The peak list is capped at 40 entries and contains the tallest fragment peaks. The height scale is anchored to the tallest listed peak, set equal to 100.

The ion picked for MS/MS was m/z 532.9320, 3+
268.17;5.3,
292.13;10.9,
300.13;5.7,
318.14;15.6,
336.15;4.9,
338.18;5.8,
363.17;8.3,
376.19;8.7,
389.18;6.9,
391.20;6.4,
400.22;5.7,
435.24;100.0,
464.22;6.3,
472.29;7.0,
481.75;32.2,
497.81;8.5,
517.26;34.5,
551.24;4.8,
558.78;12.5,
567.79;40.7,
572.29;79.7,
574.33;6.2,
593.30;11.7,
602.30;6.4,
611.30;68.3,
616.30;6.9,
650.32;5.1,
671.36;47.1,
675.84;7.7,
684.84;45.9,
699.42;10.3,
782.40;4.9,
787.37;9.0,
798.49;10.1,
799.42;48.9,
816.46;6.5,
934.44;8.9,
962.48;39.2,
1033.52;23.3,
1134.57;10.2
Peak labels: 292.13 [int YQ] | 338.18 [y2] | 363.17 [int AYQ] | 376.19 [b3] | 400.22 [y6++] | 435.24 [y3] | 481.75 [y7++] | 517.26 [y8++] | 558.78 [y9-H2O++] | 567.79 [y9++] | 572.29 [y4] | 602.30 [y10-H2O++] | 611.30 [y10++] | 671.36 [y5] | 675.84 [y11-H2O++] | 684.84 [y11++] | 782.40 [y6-NH3] | 799.42 [y6] | 962.48 [y7] | 1033.52 [y8] | 1134.57 [y9]
Top candidate: DLFSTAYQVHPYR
Reliability: very strong, 99%
PTMs: none; Elemental formula: C74H105N19O21; Mass error: +0.6 ppm; Share of listed intensity explained: 81%; Cleavages seen: 10 of 12; Neutral mass: 1595.774 Da; Order taken from the database: D1-L2, Y12-R13

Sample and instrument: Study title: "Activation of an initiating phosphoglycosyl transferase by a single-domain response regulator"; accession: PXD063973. The sample was sourced from Myxococcus xanthus DK 1622. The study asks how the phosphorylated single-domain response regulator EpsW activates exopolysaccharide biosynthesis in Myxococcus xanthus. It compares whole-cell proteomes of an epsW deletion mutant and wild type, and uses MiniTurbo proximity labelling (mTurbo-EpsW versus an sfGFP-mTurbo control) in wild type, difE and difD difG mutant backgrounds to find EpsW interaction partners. The sample: strain: DK1622 background; material: cells. The protease here was trypsin. The instrument was Orbitrap Exploris 480, and the fragmentation method was HCD.